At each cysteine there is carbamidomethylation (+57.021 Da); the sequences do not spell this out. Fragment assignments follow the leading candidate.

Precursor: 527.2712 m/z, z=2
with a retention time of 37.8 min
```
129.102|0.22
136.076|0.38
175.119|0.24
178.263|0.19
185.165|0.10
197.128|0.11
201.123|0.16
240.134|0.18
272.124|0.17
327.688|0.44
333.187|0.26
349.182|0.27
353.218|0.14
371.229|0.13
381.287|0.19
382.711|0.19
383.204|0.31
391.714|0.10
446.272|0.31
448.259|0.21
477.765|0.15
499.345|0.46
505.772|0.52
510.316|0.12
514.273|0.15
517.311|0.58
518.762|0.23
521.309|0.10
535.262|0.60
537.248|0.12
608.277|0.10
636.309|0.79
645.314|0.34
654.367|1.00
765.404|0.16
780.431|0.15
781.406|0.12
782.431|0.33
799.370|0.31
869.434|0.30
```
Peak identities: {"654.37": "y6", "517.31": "y5", "327.69": "y6(2+)", "782.43": "y7", "383.20": "y7-NH3(2+)", "446.27": "y4", "333.19": "y3", "175.12": "y1", "518.76": "precursor-NH3(2+)", "448.26": "y8(2+)", "382.71": "y7-H2O(2+)", "272.12": "b2", "765.40": "y7-NH3", "201.12": "int(IS)", "537.25": "b4", "608.28": "b5", "391.71": "y7(2+)"}
Best hit: (+43.01)-DIQHAISAR
How sure: 0.80
Neutral mass: 1052.528 Da

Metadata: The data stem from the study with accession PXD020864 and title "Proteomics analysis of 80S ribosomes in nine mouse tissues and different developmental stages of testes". The sample comes from Mus musculus. Sample details: material: liver; time: adult; extract: 80S ribosome (monosome) proteins. The proteins underwent trypsin digestion. Mass spectrometer: Orbitrap Fusion Lumos. Fragmentation method: HCD.